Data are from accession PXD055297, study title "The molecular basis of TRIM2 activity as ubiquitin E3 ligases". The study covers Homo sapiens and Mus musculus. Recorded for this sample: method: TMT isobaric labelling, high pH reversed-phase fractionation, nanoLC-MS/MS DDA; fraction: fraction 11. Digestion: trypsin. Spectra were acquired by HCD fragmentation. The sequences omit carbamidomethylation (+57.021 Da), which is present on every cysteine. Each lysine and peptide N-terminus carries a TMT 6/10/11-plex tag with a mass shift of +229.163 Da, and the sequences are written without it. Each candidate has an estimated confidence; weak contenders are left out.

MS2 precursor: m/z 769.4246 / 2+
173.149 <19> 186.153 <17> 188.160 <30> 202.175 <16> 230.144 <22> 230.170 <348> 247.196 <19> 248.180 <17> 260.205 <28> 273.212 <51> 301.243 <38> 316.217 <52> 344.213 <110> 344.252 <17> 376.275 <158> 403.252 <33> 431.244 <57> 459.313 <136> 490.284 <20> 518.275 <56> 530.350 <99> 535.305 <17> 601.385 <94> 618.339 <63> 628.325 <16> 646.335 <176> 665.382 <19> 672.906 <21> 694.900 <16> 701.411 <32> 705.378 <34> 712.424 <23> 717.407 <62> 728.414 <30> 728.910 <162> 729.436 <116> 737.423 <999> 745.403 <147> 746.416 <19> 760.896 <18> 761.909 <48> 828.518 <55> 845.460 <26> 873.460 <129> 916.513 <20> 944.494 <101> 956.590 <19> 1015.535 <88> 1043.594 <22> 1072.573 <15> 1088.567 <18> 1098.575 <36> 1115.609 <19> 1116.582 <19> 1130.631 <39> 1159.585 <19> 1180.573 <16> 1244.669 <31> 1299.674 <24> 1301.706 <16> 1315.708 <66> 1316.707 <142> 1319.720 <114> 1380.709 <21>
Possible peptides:
#1 NSSQVQAAM(+15.99)K: confident
PTMs: oxidation on M9 | Theoretical neutral mass: 1536.8336 Da | Backbone bonds with an ion: 9 of 9 | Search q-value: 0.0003 | Cleavage: one end was not made by the enzyme
Labelled peaks:
173.149 <19>(?) 186.153 <17>(?) 188.160 <30>(?) 202.175 <16>(?) 230.144 <22>(?) 230.170 <348>(tag ion) 247.196 <19>(?) 248.180 <17>(?) 260.205 <28>(?) 273.212 <51>(?) 301.243 <38>(?) 316.217 <52>(a1) 344.213 <110>(b1) 344.252 <17>(?) 376.275 <158>(y1) 403.252 <33>(a2) 431.244 <57>(b2) 459.313 <136>(y2-CH4SO) 490.284 <20>(a3) 518.275 <56>(b3) 530.350 <99>(y3-CH4SO) 535.305 <17>(?) 601.385 <94>(y4-CH4SO) 618.339 <63>(a4) 628.325 <16>(b4-H2O) 646.335 <176>(b4) 665.382 <19>(y4) 672.906 <21>(?) 694.900 <16>(?) 701.411 <32>(?) 705.378 <34>(?) 712.424 <23>(?) 717.407 <62>(a5) 728.414 <30>(?) 728.910 <162>(?) 729.436 <116>(?) 737.423 <999>(parent-CH4SO(2+)) 745.403 <147>(b5) 746.416 <19>(?) 760.896 <18>(?) 761.909 <48>(?) 828.518 <55>(y6-CH4SO) 845.460 <26>(a6) 873.460 <129>(b6) 916.513 <20>(?) 944.494 <101>(b7) 956.590 <19>(?) 1015.535 <88>(b8) 1043.594 <22>(?) 1072.573 <15>(?) 1088.567 <18>(?) 1098.575 <36>(b9-CH4SO) 1115.609 <19>(?) 1116.582 <19>(?) 1130.631 <39>(y9-CH4SO) 1159.585 <19>(?) 1180.573 <16>(?) 1244.669 <31>(?) 1299.674 <24>(?) 1301.706 <16>(?) 1315.708 <66>(?) 1316.707 <142>(?) 1319.720 <114>(?) 1380.709 <21>(?)